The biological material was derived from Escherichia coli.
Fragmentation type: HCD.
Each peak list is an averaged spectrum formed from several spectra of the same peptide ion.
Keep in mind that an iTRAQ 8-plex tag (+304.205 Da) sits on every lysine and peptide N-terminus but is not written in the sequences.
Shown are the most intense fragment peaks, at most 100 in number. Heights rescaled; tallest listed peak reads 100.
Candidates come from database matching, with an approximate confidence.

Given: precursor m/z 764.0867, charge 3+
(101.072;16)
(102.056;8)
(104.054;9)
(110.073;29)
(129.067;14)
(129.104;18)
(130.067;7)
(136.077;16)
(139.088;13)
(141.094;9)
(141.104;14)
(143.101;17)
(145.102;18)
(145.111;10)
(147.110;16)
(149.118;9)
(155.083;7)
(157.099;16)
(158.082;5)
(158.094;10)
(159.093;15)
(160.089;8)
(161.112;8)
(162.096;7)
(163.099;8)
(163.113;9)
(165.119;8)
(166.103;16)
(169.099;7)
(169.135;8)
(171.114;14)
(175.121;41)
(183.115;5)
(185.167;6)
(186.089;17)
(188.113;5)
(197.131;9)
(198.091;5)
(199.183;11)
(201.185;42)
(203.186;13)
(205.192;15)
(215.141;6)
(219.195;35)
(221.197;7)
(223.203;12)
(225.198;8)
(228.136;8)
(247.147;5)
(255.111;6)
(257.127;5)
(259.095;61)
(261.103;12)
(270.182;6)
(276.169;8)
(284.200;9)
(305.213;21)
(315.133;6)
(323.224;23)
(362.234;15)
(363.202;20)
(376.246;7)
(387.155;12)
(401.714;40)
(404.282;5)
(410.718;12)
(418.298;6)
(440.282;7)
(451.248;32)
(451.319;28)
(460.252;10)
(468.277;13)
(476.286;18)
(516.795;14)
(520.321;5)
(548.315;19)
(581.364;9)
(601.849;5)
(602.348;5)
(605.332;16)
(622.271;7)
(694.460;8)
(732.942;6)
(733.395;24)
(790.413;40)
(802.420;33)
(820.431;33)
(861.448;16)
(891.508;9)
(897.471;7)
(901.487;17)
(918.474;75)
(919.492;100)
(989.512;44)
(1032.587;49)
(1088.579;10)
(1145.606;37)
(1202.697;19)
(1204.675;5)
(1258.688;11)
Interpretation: GWGQSVIIGVAGAGQEISTR
Certainty: 0.99
PTMs: only the fixed ones
Calculated mass: 2289.2384 Da
Cleavages seen: 17 of 19
Order not shown by the fragments: G14-E16
Peak assignments: 101.072 Q immonium, 102.056 E immonium, 129.067 internal AG, 129.104 internal GV-CO, 157.099 internal GV, 158.094 y1-NH3, 159.093 W immonium, 171.114 internal IG, 175.121 y1, 186.089 internal GQ, 228.136 internal GVA, 257.127 internal AGQ, 270.182 internal IGV, 276.169 y2, 284.200 internal IIG, 305.213 intact tag, 315.133 internal GQE, 362.234 b1, 363.202 y3, 476.286 y4, 520.321 a2, 548.315 b2, 605.332 b3, 733.395 b4, 790.413 y7, 802.420 b5-H2O, 820.431 b5, 861.448 y8, 891.508 a6, 901.487 b6-H2O, 918.474 y9, 919.492 b6, 989.512 y10, 1032.587 b7, 1088.579 y11, 1145.606 y12, 1202.697 b9, 1258.688 y13